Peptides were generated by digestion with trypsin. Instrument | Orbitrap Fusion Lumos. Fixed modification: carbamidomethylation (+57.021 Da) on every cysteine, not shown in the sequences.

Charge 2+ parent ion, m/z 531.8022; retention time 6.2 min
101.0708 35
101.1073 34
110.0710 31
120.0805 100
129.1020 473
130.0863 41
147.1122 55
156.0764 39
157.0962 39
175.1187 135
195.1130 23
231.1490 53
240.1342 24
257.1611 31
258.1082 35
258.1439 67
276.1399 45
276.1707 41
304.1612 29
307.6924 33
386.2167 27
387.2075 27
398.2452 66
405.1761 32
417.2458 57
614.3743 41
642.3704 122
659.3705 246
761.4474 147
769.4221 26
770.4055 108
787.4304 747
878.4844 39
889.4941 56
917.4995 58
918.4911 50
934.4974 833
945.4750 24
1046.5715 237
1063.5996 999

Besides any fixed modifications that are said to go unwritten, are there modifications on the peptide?
Modifications to report: none.

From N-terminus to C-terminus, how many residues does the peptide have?
8 residues.

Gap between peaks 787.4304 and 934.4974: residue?
They sit 147.0670 apart, and that matches phenylalanine (F) (residue mass 147.0684).

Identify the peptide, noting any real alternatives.
KFQEILER
Reliability: 0.99
Other candidates: none close

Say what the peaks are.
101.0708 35 imm(Q)
101.1073 34 a1
110.0710 31 ?
120.0805 100 imm(F)
129.1020 473 ?
130.0863 41 ?
147.1122 55 ?
156.0764 39 ?
157.0962 39 ?
175.1187 135 y1
195.1130 23 ?
231.1490 53 ?
240.1342 24 ?
257.1611 31 ?
258.1082 35 internal QE
258.1439 67 ?
276.1399 45 ?
276.1707 41 b2
304.1612 29 y2
307.6924 33 ?
386.2167 27 b3-H2O
387.2075 27 ?
398.2452 66 ?
405.1761 32 internal FQE
417.2458 57 y3
614.3743 41 ?
642.3704 122 ?
659.3705 246 y5
761.4474 147 ?
769.4221 26 y6-H2O
770.4055 108 y6-NH3
787.4304 747 y6
878.4844 39 ?
889.4941 56 ?
917.4995 58 ?
918.4911 50 ?
934.4974 833 y7
945.4750 24 ?
1046.5715 237 ?
1063.5996 999 ?

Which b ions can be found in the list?
b2.